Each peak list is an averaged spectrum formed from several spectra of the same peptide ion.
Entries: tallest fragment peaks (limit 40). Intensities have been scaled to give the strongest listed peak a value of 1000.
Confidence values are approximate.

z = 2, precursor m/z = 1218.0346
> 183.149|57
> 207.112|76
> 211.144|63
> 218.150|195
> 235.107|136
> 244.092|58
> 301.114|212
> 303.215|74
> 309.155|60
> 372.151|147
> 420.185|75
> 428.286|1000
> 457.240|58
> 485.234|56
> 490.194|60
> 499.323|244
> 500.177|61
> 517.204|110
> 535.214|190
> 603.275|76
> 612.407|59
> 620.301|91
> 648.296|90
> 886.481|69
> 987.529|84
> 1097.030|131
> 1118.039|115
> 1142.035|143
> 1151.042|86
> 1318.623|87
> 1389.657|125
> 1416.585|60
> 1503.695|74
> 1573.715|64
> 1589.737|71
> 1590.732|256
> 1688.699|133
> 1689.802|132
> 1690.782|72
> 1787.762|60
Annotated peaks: int(PL-CO) 183.149, a2 207.112, int(PL) 211.144, y2 218.150, b2 235.107, int(QD) 244.092, int(GQD) 301.114, int(AGQD) 372.151, b4 420.185, y4 428.286, y5 499.323, b5-H2O 517.204, b5 535.214, y6 612.407, a6 620.301, b6 648.296, y8 886.481, y9 987.529, y14-H3PO4 1503.695, y15-H3PO4 1590.732, y15 1688.699, y16-H3PO4 1689.802, y16-H3PO4 M+1 1690.782, y16 1787.762
Ranking:
* YAGQDIVSN[Deamidated]AS[Phospho]C[Carbamidomethyl]TTNC[Carbamidomethyl]LAPLAK, probability 0.45
* YAGQDIVSNASC[Carbamidomethyl]T[Phospho]TN[Deamidated]C[Carbamidomethyl]LAPLAK, probability 0.25
* YAGQDIVSN[Deamidated]ASC[Carbamidomethyl]T[Phospho]TNC[Carbamidomethyl]LAPLAK, probability 0.15
* YAGQDIVS[Phospho]N[Deamidated]ASC[Carbamidomethyl]TTNC[Carbamidomethyl]LAPLAK, probability 0.05
Organism: Escherichia coli

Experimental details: Taxon: Escherichia coli. The spectra were recorded with HCD fragmentation.